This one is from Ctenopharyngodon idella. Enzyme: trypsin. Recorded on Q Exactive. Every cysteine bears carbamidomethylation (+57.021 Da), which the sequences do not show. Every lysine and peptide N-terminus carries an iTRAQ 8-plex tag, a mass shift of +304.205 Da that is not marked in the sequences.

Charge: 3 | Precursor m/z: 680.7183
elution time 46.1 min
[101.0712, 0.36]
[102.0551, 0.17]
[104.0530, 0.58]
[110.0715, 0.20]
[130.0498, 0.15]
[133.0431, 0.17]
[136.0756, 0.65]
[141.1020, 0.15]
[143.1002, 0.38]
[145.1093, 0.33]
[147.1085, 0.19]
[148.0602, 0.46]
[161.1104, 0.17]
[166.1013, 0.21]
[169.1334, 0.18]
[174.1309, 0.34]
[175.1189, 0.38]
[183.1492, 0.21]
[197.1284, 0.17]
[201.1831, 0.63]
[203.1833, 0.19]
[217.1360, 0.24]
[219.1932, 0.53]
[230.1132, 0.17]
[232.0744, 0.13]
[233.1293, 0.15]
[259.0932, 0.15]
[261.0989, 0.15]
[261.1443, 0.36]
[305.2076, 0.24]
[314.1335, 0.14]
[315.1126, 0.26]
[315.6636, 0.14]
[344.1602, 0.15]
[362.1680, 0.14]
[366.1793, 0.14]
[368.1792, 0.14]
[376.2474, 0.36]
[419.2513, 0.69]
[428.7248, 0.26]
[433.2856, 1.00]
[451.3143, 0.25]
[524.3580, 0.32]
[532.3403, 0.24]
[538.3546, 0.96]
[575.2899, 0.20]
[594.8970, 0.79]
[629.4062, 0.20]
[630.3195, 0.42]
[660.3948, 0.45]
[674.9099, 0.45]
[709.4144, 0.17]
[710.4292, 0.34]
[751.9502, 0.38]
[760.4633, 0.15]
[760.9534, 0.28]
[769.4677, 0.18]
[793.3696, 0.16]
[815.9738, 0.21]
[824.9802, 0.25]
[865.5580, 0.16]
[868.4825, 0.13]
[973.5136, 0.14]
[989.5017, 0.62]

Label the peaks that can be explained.
101.0712 imm. Q; 102.0551 imm. E; 104.0530 imm. M; 130.0498 y1-H2O; 133.0431 imm. C(cam); 148.0602 y1; 261.1443 y2; 376.2474 b1; 433.2856 b3^2; 538.3546 b5^2; 594.8970 b6^2; 674.9099 b7^2; 710.4292 b8^2; 751.9502 b9-H2O^2; 760.9534 b9^2; 815.9738 b10-H2O^2; 824.9802 b10^2; 865.5580 b3

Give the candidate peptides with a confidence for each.
1. AGKPIICATQMLE: 99%

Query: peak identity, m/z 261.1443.
Ion: y2. m/z: 261.1443. Corresponds to the last 2 residues (LE), charge 1+.